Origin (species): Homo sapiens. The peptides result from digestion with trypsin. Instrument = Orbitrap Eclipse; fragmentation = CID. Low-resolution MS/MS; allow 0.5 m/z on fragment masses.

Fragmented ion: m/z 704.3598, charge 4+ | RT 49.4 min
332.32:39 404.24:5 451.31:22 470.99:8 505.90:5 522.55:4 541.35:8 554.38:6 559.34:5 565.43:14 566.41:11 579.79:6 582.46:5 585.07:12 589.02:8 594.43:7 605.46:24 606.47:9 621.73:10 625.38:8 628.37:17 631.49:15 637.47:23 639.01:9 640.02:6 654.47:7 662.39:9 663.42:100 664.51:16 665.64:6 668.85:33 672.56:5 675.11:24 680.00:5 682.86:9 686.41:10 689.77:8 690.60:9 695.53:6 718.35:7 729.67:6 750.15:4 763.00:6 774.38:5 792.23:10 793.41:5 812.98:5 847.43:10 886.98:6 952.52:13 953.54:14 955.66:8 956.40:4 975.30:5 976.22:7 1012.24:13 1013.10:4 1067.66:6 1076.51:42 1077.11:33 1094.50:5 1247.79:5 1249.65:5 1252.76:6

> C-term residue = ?
Lysine (K).

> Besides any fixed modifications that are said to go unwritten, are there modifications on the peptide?
Yes, the following: a TMTpro tag on the N-terminus, carbamidomethylation on C11 and a TMTpro tag on K20.

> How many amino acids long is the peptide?
Residues: 20.

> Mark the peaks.
451.31 [y1]; 663.42 [y3]; 332.32 [y3(2+)]; 404.24 [b1]; 541.35 [b2]; 628.37 [b3]; 470.99 [b7(2+)]; 585.07 [b9(2+)]; 847.43 [b13(2+)]; 565.43 [b13(3+)]; 955.66 [b15(2+)]; 637.47 [b15(3+)]; 1012.24 [b16(2+)]; 675.11 [b16(3+)]; 1076.51 [b17(2+)]; 774.38 [y4-18]; 664.51 [y3 M+1]

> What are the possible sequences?
[+304.2071]-VHSPSGAVEEC[+57.0215]HVSELEPDK[+304.2071] (0.99)

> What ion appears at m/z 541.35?
The annotation at m/z 541.35 is b2, which stands for the first 2 residues (VH), charge 1+.

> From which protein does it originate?
Filamin-B (FLNB, O75369), residues 2323 to 2342.

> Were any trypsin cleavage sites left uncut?
Missed cleavages: none.